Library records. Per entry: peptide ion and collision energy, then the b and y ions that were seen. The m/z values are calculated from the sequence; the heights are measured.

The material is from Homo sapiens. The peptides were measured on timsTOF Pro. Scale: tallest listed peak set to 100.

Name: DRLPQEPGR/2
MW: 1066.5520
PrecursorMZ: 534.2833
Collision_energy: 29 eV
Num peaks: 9
272.14 100 b2
329.19 89 y3
385.22 82 b3
458.24 34 y4
586.29 74 y5
610.33 64 b5
683.35 88 y6
739.37 41 b6
796.43 63 y7

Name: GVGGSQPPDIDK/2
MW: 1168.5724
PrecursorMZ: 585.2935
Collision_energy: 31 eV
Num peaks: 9
375.22 62 y3
486.23 32 b6
583.28 100 b7
587.30 44 y5
684.36 99 y6
812.41 55 y7
899.45 26 y8
956.47 14 y9
1013.49 89 y10

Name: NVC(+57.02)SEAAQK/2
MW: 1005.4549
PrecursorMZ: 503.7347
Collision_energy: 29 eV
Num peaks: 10
275.17 60 y2
346.21 36 y3
374.15 48 b3
417.25 87 y4
461.18 61 b4
546.29 48 y5
633.32 34 y6
661.26 34 b6
793.35 100 y7
892.42 67 y8

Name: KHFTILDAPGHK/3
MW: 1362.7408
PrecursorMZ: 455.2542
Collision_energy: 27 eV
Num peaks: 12
266.16 85 b2
284.17 60 y2
428.24 40 b7++
438.25 51 y4
476.27 43 y9++
509.28 50 y5
514.28 100 b4
624.31 52 y6
627.36 54 b5
737.39 38 y7
926.51 37 b8
951.53 46 y9

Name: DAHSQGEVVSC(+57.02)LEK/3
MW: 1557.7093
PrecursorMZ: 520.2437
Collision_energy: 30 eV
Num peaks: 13
324.13 73 b3
389.24 62 y3
539.22 75 b5
549.27 52 y4
596.24 56 b6
618.30 21 y11++
636.30 79 y5
725.28 100 b7
735.37 49 y6
824.35 68 b8
834.44 13 y7
1010.45 52 b10
1170.48 29 b11

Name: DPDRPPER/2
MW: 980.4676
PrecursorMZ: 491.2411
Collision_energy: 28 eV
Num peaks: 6
401.21 46 y3
484.22 100 b4
498.27 59 y4
654.37 27 y5
769.40 40 y6
807.36 30 b7